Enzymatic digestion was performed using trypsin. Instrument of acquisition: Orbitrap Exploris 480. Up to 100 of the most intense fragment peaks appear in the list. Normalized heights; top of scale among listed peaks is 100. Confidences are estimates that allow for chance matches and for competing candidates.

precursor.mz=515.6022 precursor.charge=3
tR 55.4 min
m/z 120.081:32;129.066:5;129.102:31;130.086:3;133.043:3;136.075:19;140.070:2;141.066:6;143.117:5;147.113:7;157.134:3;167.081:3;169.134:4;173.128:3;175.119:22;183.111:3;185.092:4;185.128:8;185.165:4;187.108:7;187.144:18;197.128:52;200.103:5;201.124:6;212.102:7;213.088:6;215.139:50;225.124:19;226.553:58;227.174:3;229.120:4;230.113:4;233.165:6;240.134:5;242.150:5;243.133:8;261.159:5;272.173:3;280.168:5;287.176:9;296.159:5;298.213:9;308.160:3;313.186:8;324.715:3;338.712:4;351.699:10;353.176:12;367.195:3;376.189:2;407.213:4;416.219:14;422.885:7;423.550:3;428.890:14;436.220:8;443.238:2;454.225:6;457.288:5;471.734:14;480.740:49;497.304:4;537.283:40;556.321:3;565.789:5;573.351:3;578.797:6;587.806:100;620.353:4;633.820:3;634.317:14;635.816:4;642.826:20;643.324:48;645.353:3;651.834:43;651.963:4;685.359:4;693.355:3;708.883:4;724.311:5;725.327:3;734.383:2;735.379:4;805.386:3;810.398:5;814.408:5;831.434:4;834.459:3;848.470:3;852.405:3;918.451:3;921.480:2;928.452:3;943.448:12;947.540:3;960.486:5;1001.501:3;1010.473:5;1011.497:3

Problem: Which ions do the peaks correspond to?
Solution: 587.806: y9^2, 215.139: a2, 480.740: y7^2, 643.324: y10-NH3^2, 651.834: y10^2, 537.283: y8^2, 175.119: y1, 642.826: y10-H2O^2, 225.124: b2-H2O, 471.734: y7-H2O^2, 416.219: y6^2, 943.448: y7-NH3, 351.699: y5^2, 287.176: y4^2, 243.133: b2, 212.102: internal-QT-H2O, 454.225: b4-H2O, 578.797: y9-H2O^2, 242.150: internal-LQ, 814.408: y6-NH3, 685.359: y5-NH3, 407.213: y6-H2O^2, 831.434: y6, 230.113: internal-QT, 556.321: y4-NH3, 573.351: y4, 443.238: y3-NH3

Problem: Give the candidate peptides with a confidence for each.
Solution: ELQTIEEELRER (99%)

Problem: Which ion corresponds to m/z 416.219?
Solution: The annotation at m/z 416.219 is y6^2, which stands for the last 6 residues (EELRER), charge 2+.

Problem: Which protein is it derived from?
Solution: Uncharacterized protein (Ferpe_1377, H9UD60), residues 53 to 64.

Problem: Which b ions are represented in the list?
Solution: b2.

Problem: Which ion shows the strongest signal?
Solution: Identity of m/z 587.806: y9^2 - the last 9 residues (TIEEELRER), charge 2+.